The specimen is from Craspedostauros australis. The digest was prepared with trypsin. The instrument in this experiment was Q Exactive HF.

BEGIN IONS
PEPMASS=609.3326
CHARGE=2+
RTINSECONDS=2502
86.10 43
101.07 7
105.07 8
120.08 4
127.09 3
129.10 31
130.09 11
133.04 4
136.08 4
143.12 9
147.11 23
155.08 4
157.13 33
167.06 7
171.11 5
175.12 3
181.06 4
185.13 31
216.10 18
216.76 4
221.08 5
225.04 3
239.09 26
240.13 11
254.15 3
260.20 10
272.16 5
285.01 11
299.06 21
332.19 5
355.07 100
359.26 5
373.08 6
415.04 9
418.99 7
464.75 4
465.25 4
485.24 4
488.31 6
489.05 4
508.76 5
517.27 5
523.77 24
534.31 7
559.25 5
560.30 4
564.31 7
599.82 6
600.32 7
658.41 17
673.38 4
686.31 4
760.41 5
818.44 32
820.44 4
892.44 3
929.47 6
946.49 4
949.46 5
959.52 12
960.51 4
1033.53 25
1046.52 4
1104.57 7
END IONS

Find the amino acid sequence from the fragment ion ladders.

The precursor ion (m/z 609.3326, charge 2+) has a neutral mass of 1216.651 Da.

y series | from C-terminus | start H2O + H+ (19.018):
y1 147.11: +128.09 = K
y2 260.20: +113.09 = L/I
y3 359.26: +99.06 = V
y4 488.31: +129.05 = E
y6 658.41: +170.10 = a gap consistent with A + V, or G + L/I
y7 818.44: +160.03 = C(+57.02)
y8 946.49: +128.05 = Q
y9 1033.53: +87.04 = S
y10 1104.57: +71.04 = A
Final y -> MH+: 113.09 = L/I

b series read N-terminus first; origin at a proton (1.007):
b2 185.13: +184.12 = a gap consistent with A + L/I
b3 272.16: +87.03 = S

Reading, N- to C-terminus: LASQC[Carbamidomethyl][gap 170.10]EVLK (unresolved stretches are given as masses). L stands for leucine or isoleucine, which have the same mass.

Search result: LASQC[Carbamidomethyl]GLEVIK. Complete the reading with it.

- GL: calculated 170.106, observed 170.10
The peptide's calculated mass is 1216.649 Da.

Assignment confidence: high, 99%
Peak identities: 86.10 = imm. L/I, 101.07 = imm. Q, 129.10 = y1-H2O, 130.09 = y1-NH3, 133.04 = imm. C(cam), 143.12 = int GL-CO, 147.11 = y1, 157.13 = a2, 171.11 = int GL, 185.13 = b2, 216.10 = int SQ, 254.15 = b3-H2O, 260.20 = y2, 272.16 = b3, 359.26 = y3, 464.75 = y8-H2O^2, 465.25 = y8-H2O^2 13C, 488.31 = y4, 508.76 = y9-NH3^2, 517.27 = y9^2, 600.32 = parent-H2O^2, 658.41 = y6, 818.44 = y7, 929.47 = y8-NH3, 946.49 = y8, 1033.53 = y9, 1104.57 = y10